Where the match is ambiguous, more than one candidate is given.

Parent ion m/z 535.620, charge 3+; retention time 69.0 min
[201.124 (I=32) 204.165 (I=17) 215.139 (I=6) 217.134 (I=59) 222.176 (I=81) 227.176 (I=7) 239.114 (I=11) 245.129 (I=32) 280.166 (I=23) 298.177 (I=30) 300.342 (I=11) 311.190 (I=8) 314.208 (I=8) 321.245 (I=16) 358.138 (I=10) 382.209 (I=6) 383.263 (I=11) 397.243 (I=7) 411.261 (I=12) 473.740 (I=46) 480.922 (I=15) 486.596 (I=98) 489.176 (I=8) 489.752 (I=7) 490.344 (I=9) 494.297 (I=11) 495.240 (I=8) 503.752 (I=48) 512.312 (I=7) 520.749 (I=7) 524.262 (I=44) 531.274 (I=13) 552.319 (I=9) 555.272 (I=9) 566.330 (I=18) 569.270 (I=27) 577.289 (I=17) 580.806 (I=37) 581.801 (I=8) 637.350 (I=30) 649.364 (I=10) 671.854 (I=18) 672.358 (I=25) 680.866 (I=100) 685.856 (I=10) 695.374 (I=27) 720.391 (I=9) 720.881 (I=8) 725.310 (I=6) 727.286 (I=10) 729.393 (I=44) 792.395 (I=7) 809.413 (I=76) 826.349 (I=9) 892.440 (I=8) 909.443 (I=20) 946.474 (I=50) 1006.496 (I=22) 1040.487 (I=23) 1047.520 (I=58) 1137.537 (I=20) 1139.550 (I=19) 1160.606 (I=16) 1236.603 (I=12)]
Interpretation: FPSLLTHNENMVAK(+4), probability 0.99
Chemical formula: C71H109[2H]4N19O21S | Share of listed intensity explained: 74% | Backbone bonds with an ion: 12 of 13 | Observed mass: 1603.838 Da
Explained peaks: y12²⁺ = 680.866, y13³⁺ = 486.596, y2 = 222.176, y7 = 809.413, a2 = 217.134, y9 = 1047.520, y8 = 946.474, y8²⁺ = 473.740, y13²⁺ = 729.393, y9²⁺ = 524.262, y10²⁺ = 580.806, int. SL = 201.124, b2 = 245.129, int. PSL = 298.177, y11²⁺ = 637.350, y6 = 695.374, y12-NH3²⁺ = 672.358, int. PSL-H2O = 280.166, y12-H2O²⁺ = 671.854, y5 = 566.330, y2-H2O = 204.165, b10²⁺ = 577.289, y3 = 321.245, y10 = 1160.606, int. PSLL = 411.261, int. TH = 239.114, int. NEN = 358.138, y13-H2O²⁺ = 720.391, int. SLL = 314.208, int. NENM = 489.176, y13-NH3²⁺ = 720.881, y7-NH3 = 792.395, int. LL = 227.176, int. PSLLT = 512.312, int. LT = 215.139

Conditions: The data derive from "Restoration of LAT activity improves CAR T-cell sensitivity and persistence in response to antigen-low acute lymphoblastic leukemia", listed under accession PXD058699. The biological source of the sample is Homo sapiens. Recorded for this sample: strain: Jurkat (CD22BBz CAR clone) co-incubated with NALM6; material: cells; time: 15 min co-incubation; extract: phosphopeptides (TiO2 and Fe-NTA enrichment); fraction: high pH fraction 11. The proteins underwent trypsin digestion. Fragmentation by HCD; spectra measured on Q Exactive HF-X.